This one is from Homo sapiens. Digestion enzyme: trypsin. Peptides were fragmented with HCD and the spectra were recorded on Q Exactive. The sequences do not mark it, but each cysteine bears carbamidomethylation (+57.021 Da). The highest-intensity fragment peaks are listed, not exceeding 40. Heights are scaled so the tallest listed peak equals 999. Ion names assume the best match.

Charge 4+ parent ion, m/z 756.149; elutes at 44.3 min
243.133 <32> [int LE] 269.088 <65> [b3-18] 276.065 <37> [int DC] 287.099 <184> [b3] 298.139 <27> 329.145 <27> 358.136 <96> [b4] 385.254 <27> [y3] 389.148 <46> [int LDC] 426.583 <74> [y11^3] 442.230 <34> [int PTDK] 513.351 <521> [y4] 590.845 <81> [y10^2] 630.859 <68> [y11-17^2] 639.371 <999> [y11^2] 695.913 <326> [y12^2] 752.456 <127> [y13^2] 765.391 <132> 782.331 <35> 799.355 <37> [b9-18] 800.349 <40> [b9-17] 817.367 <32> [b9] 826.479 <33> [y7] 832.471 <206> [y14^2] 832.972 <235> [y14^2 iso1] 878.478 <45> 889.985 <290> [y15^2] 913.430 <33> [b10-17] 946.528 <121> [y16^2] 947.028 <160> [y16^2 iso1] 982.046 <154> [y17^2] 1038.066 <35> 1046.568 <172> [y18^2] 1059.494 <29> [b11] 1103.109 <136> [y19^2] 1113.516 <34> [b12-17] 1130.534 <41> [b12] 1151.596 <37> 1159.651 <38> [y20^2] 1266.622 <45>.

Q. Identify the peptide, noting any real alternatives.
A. DGNASGTTLLEALDCILPPTRPTDKPLR
Confidence: 0.99